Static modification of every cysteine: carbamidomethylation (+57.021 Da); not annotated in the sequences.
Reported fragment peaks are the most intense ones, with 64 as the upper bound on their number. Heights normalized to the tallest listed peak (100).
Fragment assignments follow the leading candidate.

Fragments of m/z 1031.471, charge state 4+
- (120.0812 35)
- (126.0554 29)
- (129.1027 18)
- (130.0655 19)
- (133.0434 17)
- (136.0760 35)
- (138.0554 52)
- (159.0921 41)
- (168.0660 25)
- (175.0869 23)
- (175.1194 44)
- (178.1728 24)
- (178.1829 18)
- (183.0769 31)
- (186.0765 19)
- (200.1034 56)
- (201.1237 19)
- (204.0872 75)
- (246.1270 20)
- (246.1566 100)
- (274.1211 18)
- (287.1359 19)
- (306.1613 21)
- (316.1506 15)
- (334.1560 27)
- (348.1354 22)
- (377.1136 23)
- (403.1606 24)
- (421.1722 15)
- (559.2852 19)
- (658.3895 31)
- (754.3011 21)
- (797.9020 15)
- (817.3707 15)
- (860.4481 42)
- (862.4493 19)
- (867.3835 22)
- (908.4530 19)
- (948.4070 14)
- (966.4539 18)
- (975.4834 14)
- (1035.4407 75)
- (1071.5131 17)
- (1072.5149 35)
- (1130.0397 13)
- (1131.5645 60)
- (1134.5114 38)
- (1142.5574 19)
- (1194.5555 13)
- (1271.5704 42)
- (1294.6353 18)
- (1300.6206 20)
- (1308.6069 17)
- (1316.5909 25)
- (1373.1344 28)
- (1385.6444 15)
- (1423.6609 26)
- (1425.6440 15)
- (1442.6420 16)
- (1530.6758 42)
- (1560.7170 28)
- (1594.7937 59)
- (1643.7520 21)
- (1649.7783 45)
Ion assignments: 175.1194 is y1 +R, 246.1566 is y2 +A, 559.2852 is y5 +TPD, 817.3707 is y7 +EE, 948.4070 is y8 +M, 1035.4407 is y9 +S, 1134.5114 is y10 +V, 1271.5704 is y11 +H, 1594.7937 is y14 +PLL, 797.9020 is y14^2, 1072.5149 is y18^2, 1130.0397 is y19^2 +D, 1194.5555 is y20^2 +E, 1316.5909 is y22^2 +DE, 1373.1344 is y23^2 +L, 1423.6609 is y24^2 +T, 200.1034 is b2 +AQ, 287.1359 is b3 +S, 183.0769 is b2-17, 201.1237 is int(LS), 246.1270 is int(CL-28), 274.1211 is int(CL), 316.1506 is int(LSD), 377.1136 is int(SEC), 133.0434 is imm C(cam), 136.0760 is imm Y, 159.0921 is imm W
Candidate: AQSECLSDLSWTLDEEDYEEKPLLHVSMEETPDAR
Confidence in the match: high
Not ruled out: none
Chemical formula: C175H268N44O67S2
Calculated monoisotopic mass: 4121.8358 Da
Bonds covered: 17 of 34
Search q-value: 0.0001
Protein: Capping protein inhibiting regulator of actin like (Cracdl, E9Q3M9)
Observed mass: 4121.855 Da
Order not shown by the fragments: A1-Q2, E4-W11, D14-E15, Y18-K21, P22-L24, T31-D33

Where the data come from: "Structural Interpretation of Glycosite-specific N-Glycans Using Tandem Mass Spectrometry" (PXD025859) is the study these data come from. Conditions of this sample: organism: Mus musculus; material: brain; treatment: untreated; extract: MAX glycopeptide enrichment. Proteins were cut into peptides with trypsin. Instrument = Orbitrap Fusion Lumos; fragmentation = HCD.